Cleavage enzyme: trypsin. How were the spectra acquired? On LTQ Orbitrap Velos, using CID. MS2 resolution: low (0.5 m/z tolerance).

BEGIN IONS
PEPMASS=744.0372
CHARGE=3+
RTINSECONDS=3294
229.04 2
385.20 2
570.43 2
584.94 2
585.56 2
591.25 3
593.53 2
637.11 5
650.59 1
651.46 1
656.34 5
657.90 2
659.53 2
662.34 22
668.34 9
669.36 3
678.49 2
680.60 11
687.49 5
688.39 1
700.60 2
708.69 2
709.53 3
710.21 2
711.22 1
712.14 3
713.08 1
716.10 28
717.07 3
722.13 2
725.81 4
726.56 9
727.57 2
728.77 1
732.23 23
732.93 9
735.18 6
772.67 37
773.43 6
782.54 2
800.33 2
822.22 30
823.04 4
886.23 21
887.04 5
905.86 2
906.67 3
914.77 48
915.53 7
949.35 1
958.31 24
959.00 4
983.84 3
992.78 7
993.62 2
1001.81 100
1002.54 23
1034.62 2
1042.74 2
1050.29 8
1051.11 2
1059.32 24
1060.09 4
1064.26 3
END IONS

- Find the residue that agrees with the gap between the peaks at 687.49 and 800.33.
  The separation is 112.84, consistent with leucine or isoleucine (L/I) at residue mass 113.08.

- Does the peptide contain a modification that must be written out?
  No modifications to list.

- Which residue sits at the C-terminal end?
  Lysine, written K.

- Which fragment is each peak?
  593.53: y10^2+
637.11: y11^2+ +S
680.60: y12^2+ +S
716.10: y13^2+ +A
772.67: y14^2+ +I
822.22: y15^2+ +V
886.23: y16^2+ +Q
914.77: y17^2+ +G
1001.81: y19^2+ +SS
668.34: y19^3+
1059.32: y20^2+ +D
229.04: b2 +LD
687.49: b7
800.33: b8 +I
1042.74: b20^2+
662.34: y19-H2O^3+ or y19-NH3^3+
958.31: y18^2+ or b10
688.39: b7 13C

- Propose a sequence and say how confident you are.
  LDSSGQVIASSYRDFTAVGEK (high)

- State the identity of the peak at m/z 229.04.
  m/z 229.04 is due to b2, that is, the first 2 residues (LD), charge 1+.

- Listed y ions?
  y10, y11, y12, y13, y14, y15, y16, y17, y19 and y20.

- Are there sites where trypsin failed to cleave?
  1: after R13.